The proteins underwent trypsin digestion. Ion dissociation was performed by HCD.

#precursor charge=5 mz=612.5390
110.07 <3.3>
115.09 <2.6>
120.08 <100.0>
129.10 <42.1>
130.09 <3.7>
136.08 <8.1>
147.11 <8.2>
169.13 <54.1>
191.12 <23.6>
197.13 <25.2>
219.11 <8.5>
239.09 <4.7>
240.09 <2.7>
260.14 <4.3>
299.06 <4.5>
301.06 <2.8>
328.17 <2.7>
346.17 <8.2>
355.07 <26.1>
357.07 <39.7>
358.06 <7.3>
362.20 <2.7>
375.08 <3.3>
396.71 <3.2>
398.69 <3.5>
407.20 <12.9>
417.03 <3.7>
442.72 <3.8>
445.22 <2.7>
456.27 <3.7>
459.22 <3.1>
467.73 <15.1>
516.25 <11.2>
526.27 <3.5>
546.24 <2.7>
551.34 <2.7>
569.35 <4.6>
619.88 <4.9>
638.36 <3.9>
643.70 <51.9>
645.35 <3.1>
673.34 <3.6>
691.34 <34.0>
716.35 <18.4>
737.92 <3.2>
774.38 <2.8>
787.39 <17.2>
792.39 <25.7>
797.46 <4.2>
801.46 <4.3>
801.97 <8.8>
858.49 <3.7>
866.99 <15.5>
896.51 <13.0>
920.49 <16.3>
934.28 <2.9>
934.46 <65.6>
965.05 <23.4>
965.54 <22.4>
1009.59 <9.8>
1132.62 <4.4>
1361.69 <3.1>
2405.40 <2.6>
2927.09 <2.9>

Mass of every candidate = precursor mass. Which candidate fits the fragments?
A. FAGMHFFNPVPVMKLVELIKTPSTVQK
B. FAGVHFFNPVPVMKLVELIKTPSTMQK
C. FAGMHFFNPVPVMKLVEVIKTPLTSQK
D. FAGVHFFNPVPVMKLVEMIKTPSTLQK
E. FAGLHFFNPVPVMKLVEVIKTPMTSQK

E, that is, FAGLHFFNPVPVMKLVEVIKTPMTSQK. The counts of b and y ions that match are 2 for A, 8 for B, 3 for C, 3 for D and 18 for E.

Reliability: secure
Matched peaks:
110.07 imm(H)
120.08 imm(F)
129.10 y1-H2O
130.09 y1-NH3
147.11 y1
169.13 PV-CO internal
191.12 a2
197.13 PV internal
219.11 b2
260.14 MK internal
328.17 b6-H2O^2+
346.17 y6^2+
362.20 y3
396.71 y7^2+
456.27 PVMK internal
459.22 b8-NH3^2+
467.73 b8^2+
516.25 b9^2+
526.27 b5
546.24 HFFN internal
643.70 y17^3+
673.34 b6
691.34 y6
774.38 y7-H2O
792.39 y7
801.46 y14^2+
866.99 y15^2+
920.49 y8
934.46 b8
965.05 y17^2+
1132.62 y10